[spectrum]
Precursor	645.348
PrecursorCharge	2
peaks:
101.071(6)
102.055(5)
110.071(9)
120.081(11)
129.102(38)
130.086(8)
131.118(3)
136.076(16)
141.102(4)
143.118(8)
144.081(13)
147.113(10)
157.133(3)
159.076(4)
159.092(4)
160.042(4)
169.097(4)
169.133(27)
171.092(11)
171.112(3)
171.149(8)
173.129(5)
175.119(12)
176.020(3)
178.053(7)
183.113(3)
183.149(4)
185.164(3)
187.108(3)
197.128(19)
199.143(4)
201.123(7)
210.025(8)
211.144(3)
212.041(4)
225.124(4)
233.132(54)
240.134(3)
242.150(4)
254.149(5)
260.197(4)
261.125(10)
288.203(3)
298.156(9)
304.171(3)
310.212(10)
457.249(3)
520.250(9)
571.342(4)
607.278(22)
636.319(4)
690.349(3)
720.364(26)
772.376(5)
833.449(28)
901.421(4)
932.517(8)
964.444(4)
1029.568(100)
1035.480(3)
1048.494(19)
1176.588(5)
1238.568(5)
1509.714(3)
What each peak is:
- y1 +R, 175.119
- y6, 520.250
- y7 +S, 607.278
- y8 +L, 720.364
- y9 +I, 833.449
- y10 +V, 932.517
- y11 +P, 1029.568
- b2 +M(ox)I, 261.125
- b4 +PV, 457.249
- b2-CH4SO, 197.128
- a2, 233.132
- LS-CO internal, 173.129
- LS-H2O internal, 183.113
- IP-CO internal, 183.149
- LS internal, 201.123
- IP internal, 211.144
- IPV internal, 310.212
Peptide call: M(ox)IPVILSGGSGSR
Conf.: 99%
Modifications: oxidation on M1; Elemental formula: C54H96N16O18S; Calculated mass: 1288.6809 Da; Share of listed intensity explained: 50%; Bonds covered: 7 of 12; Neutral mass: 1288.681 Da; Stretches of unproven order: M1-I2, G8-S12

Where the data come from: Protein digestion was performed with trypsin. Note that fragments of known charge are reported as if singly charged.